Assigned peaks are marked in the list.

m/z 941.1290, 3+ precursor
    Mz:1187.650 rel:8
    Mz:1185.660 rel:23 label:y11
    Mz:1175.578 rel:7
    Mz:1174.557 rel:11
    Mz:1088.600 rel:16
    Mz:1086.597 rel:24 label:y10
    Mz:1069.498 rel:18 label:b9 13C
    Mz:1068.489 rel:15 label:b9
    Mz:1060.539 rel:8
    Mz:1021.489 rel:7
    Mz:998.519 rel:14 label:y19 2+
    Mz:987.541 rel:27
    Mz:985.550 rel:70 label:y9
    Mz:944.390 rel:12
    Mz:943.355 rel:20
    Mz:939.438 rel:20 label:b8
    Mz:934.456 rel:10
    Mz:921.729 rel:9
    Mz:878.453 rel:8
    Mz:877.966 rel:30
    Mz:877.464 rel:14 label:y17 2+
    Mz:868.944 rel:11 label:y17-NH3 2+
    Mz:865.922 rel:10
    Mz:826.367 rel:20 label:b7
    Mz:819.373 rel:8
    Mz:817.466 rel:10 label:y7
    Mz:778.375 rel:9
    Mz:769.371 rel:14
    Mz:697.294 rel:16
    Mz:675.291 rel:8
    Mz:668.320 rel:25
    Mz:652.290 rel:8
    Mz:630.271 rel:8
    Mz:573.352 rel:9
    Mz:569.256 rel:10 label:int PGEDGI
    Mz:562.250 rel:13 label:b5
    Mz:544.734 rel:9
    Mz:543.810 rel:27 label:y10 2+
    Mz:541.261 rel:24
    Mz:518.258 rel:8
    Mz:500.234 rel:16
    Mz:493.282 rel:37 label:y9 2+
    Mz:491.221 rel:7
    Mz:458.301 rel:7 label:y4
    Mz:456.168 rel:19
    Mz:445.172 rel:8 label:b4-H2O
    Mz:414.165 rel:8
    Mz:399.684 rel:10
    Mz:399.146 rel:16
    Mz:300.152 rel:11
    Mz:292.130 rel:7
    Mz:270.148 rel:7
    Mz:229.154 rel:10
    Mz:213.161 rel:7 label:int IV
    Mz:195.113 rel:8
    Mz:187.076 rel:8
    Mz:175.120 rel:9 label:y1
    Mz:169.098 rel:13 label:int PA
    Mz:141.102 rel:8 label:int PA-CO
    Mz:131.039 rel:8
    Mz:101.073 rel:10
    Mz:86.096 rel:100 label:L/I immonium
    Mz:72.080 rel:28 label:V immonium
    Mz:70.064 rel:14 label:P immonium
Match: EGFEVTYLEPGEDGIVTPAMVEAVLR
Confidence: 0.90
Next best: none
Modified residues: none
Formula: C126H197N29O42S
Error: -8.5 ppm
Backbone bonds with an ion: 10 of 25
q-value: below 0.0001
Protein: Cysteine desulfurase IscS (iscS, Q88PK8)
Protein positions: 117-142
Species: Pseudomonas putida
Observed mass: 2820.365 Da
Residues the ladder does not order: E1-V5, T6-Y7, P10-I15, P18-A19, M20-E22, A23-L25

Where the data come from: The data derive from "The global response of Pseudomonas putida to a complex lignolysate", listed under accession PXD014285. The sample originates from Pseudomonas putida KT2440. Sample details: strain: KT2440; material: cell pellet; time: 10 hours. enzyme=trypsin. Analysis was carried out on 6550 iFunnel Q-TOF LC/MS.